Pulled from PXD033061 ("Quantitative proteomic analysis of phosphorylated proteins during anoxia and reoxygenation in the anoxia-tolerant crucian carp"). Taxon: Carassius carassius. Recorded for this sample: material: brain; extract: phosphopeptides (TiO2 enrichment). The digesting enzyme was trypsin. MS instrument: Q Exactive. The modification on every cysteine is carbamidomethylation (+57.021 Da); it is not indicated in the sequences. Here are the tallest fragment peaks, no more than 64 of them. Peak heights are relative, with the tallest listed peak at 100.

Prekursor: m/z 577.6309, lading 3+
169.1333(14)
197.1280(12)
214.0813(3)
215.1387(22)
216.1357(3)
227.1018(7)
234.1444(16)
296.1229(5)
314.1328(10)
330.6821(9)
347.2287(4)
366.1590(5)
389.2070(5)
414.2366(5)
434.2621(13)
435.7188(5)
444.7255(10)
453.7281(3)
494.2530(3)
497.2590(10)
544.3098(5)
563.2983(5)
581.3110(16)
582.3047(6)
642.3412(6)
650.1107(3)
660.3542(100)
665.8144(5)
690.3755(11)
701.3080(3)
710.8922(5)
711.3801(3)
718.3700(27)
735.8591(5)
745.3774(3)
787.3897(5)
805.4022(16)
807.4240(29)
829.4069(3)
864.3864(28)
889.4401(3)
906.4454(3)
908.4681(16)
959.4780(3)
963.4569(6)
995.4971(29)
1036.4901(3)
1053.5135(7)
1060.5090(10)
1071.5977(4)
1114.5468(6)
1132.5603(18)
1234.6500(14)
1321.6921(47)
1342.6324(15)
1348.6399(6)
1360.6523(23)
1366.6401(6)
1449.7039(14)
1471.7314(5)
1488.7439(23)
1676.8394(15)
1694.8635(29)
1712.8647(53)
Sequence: EIKPMHSTFPESLSK
Estimated confidence: 99%
Close rivals: -
Modifications: none
Molecular formula: C77H123N19O24S
Share of listed intensity explained: 56%
Backbone bonds with an ion: 11 of 14
Precursor neutral mass: 1729.871 Da
Annotation:
234.14  y(2)
347.23  y(3)
434.26  y(4)
563.30  y(5)
660.35  y(6)
330.68  y(6)²⁺
807.42  y(7)
908.47  y(8)
995.50  y(9)
1132.56  y(10)
1360.65  y(12)
1488.74  y(13)
216.14  y(2)-H2O
642.34  y(6)-H2O
1114.55  y(10)-H2O
1342.63  y(12)-H2O
1471.73  y(13)-NH3
581.31  b(5)-H2O
718.37  b(6)-H2O
805.40  b(7)-H2O
906.45  b(8)-H2O
453.73  b(8)-H2O²⁺
1053.51  b(9)-H2O
1366.64  b(12)-H2O
215.14  a(2)
227.10  internal PE
296.12  internal PES-H2O
314.13  internal PES
366.16  internal PMH
494.25  internal KPMH
701.31  internal PMHSTF